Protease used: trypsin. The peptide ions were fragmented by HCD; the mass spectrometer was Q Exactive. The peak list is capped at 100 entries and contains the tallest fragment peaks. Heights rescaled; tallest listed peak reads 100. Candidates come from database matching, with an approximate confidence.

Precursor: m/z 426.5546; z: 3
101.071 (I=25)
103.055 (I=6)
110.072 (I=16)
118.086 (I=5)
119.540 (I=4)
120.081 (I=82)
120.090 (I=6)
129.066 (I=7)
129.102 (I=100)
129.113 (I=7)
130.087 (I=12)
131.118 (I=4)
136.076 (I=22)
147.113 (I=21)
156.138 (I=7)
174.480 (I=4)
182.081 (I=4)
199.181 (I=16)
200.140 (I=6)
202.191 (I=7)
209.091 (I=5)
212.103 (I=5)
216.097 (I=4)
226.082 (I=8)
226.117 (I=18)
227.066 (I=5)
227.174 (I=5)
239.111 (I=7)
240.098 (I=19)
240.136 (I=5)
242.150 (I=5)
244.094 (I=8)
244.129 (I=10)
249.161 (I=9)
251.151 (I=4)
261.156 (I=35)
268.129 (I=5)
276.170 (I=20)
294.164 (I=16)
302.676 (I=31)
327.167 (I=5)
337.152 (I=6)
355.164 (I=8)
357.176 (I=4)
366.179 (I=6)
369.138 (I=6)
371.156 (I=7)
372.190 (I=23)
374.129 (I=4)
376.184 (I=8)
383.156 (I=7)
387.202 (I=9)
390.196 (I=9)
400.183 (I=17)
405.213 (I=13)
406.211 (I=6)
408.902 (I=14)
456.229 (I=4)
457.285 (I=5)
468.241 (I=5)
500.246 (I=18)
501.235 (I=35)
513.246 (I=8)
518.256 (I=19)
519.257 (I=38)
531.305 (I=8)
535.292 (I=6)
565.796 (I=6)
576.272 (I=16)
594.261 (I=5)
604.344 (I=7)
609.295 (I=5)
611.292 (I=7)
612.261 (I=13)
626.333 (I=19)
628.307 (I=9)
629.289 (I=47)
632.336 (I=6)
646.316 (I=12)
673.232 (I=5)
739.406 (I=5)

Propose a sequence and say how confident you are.
FKENIQQENK - 99%

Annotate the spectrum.
101.07 = Imm-Q, 120.08 = Imm-F, 129.10 = y(1)-H2O, 130.09 = y(1)-NH3, 147.11 = y(1), 216.10 = int EN-CO, 226.08 = int EN-H2O, 242.15 = int IQ, 244.09 = int EN, 244.13 = y(2)-NH3, 261.16 = y(2), 276.17 = b(2), 357.18 = int ENI, 372.19 = y(3)-H2O, 387.20 = b(3)-H2O, 390.20 = y(3), 405.21 = b(3), 500.25 = y(4)-H2O, 501.24 = y(4)-NH3, 518.26 = y(4), 519.26 = b(4), 565.80 = y(9)^2+, 604.34 = a(5), 628.31 = y(5)-H2O, 629.29 = y(5)-NH3, 632.34 = b(5), 646.32 = y(5)

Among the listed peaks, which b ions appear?
b2, b3, b4 and b5.